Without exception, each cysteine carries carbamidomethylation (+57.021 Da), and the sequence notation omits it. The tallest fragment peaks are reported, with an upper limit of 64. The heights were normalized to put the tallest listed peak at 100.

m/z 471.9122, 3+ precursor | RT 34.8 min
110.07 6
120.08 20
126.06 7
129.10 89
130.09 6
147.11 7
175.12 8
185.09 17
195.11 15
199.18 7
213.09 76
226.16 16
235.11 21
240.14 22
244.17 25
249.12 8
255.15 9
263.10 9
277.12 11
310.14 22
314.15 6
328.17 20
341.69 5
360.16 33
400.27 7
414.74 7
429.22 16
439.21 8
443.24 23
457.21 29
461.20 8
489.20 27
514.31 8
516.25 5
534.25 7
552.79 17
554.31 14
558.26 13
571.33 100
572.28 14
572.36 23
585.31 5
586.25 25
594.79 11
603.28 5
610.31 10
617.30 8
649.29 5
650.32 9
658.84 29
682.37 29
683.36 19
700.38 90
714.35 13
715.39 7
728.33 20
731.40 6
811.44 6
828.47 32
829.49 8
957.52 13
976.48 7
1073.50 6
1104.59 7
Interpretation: PPDFEKEGNRPK
Conf.: 99%
Next best: none
Calculated mass: 1412.7048 Da; Precursor mass error: +7.0 ppm; Bond coverage: 11 of 11; Species: Homo sapiens; Neutral mass: 1412.715 Da; Residues the ladder does not order: none
Peak labels:
120.08  immonium F
129.10  y1-H2O
130.09  y1-NH3
147.11  y1
185.09  PD-CO internal
195.11  b2
213.09  PD internal
226.16  y2-H2O
235.11  DF-CO internal
244.17  y2
249.12  FE-CO internal
263.10  DF internal
277.12  FE internal
310.14  b3
328.17  GNR internal
341.69  y6-H2O^2
360.16  PDF internal
400.27  y3
414.74  y7^2
429.22  a4
439.21  b4-H2O
457.21  b4
489.20  PDFE internal
514.31  y4
552.79  y9^2
554.31  y5-NH3
558.26  a5
571.33  y5
586.25  b5
610.31  y10^2
650.32  y11-NH3^2
658.84  y11^2
682.37  y6-H2O
700.38  y6
714.35  b6
811.44  y7-NH3
828.47  y7
957.52  y8
1104.59  y9

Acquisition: This one is from Homo sapiens. Fragmentation by HCD.